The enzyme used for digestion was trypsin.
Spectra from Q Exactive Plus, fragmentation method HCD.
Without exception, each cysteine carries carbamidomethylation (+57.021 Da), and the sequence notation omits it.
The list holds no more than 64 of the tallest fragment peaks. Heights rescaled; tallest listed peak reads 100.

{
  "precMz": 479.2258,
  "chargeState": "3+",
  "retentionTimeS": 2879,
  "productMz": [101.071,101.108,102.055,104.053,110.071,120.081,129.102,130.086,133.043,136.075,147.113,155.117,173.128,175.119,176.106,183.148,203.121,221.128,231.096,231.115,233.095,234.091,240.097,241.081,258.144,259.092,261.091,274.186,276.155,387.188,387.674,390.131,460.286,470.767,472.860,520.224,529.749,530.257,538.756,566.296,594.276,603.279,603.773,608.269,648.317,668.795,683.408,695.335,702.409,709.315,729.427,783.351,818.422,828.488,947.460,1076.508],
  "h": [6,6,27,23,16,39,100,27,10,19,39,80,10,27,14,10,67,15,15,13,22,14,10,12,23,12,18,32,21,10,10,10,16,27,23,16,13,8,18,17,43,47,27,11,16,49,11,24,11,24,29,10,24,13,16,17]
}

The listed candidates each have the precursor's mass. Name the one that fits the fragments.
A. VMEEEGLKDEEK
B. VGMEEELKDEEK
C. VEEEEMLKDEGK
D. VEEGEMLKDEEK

Candidate A.

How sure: 99%
Labelled peaks:
y1	147.113
y2	276.155
y4	520.224
y5	648.317
y7	818.422
y8	947.460
y9	1076.508
y9 2+	538.756
y10 2+	603.279
y11 2+	668.795
b2	231.115
y1-H2O	129.102
y1-NH3	130.086
y2-H2O	258.144
y3-H2O	387.188
y9-H2O 2+	529.749
y10-H2O 2+	594.276
a2	203.121
MEE internal	390.131
imm(K)	101.108
imm(E)	102.055
imm(M)	104.053